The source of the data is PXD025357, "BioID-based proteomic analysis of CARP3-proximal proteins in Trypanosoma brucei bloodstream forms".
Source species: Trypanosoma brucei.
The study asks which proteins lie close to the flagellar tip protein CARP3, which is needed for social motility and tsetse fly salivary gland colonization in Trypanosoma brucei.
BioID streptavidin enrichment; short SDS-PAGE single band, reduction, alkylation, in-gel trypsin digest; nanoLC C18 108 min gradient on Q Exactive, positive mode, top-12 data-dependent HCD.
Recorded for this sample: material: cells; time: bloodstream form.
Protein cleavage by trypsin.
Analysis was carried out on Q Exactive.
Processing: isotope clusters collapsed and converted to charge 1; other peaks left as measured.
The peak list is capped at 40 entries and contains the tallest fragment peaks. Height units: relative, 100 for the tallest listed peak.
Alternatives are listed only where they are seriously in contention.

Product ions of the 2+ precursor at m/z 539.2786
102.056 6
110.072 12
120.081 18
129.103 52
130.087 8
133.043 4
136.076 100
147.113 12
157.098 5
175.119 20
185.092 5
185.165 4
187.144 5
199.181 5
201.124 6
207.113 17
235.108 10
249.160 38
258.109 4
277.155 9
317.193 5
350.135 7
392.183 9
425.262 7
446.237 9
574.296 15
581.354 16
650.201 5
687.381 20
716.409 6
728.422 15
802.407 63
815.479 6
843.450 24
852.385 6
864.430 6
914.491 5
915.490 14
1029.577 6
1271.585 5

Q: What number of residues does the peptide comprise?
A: 9 residues.

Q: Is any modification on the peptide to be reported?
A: No, none.

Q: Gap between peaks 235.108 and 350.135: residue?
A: The observed gap, 115.027, agrees with the residue mass of aspartate (D), 115.027.

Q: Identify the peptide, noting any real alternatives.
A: {"YADFGVLHR": "firm"}

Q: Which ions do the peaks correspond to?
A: imm(Y) at 136.076, int GV-CO at 129.103, y7 at 843.450, y1 at 175.119, imm(F) at 120.081, a2 at 207.113, y5 at 581.354, y6 at 728.422, imm(H) at 110.072, b2 at 235.108, y3 at 425.262, b3 at 350.135, y8 at 914.491, int GV at 157.098

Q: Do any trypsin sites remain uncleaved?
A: Zero.

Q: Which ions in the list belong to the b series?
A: b2 and b3.

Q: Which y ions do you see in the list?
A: y1, y3, y5, y6, y7 and y8.